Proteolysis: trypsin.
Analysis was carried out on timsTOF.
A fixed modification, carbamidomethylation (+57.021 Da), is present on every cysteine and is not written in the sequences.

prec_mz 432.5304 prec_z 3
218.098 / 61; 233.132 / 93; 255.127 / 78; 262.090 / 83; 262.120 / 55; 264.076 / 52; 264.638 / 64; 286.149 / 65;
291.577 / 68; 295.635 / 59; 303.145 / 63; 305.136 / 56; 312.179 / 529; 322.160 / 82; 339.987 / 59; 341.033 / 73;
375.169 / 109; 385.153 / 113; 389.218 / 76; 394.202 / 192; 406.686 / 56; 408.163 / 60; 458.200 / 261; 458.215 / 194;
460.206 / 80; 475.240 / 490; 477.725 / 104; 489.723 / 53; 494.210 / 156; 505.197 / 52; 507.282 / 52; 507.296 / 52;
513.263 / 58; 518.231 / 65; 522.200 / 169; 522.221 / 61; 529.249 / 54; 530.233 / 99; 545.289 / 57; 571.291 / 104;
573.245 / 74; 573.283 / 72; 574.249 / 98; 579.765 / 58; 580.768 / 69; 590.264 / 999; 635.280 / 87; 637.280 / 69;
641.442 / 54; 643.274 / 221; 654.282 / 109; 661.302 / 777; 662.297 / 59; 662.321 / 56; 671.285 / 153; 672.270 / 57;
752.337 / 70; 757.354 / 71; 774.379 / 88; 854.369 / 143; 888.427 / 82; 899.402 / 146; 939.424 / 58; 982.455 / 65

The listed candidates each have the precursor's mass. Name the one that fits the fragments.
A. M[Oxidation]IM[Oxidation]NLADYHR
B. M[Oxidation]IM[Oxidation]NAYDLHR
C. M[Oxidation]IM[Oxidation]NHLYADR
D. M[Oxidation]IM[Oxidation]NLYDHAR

A, that is, M[Oxidation]IM[Oxidation]NLADYHR.

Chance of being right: 0.99
Matched peaks:
  233.13 a2
  295.64 y4 2+
  312.18 y2
  375.17 internal IM[Oxidation]N
  408.16 b3
  458.20 b4-CH4SO
  458.22 y3-NH3
  475.24 y3
  494.21 a4
  518.23 y8 2+
  522.20 b4
  573.25 y4-NH3
  590.26 y4
  635.28 b5
  661.30 y5
  757.35 y6-NH3
  774.38 y6
  888.43 y7